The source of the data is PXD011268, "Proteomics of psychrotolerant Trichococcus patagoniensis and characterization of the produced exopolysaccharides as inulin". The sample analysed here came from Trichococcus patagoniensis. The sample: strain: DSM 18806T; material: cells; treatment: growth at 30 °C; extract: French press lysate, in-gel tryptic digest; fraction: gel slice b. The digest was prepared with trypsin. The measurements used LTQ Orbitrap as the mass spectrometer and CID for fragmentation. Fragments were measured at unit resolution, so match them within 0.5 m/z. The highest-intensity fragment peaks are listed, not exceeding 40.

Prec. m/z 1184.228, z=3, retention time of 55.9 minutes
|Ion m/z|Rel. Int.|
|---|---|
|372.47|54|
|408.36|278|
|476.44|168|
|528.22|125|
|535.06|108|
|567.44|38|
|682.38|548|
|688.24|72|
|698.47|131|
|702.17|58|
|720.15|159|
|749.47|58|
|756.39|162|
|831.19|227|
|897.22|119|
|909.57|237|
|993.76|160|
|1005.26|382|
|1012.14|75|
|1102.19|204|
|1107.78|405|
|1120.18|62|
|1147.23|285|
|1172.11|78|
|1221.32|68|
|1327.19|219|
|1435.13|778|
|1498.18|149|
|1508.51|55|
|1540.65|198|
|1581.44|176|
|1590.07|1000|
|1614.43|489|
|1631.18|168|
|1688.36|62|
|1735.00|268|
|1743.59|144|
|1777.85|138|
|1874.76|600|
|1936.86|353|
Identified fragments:
y4 372.47
y5 +Y 535.06
y6 +F 682.38
y8 +NI 909.57
y14 1614.43
y20^2 1107.78
b19 1936.86
b27^2 1435.13
b28^2 +F 1508.51
b29^2 +Y 1590.07
b12-H2O 1221.32
First choice: AGVYC(+57.02)VSEGANMPSTLEAVEIYADNNIFYGPAK [about even, 60%]
Measured neutral mass: 3549.662 Da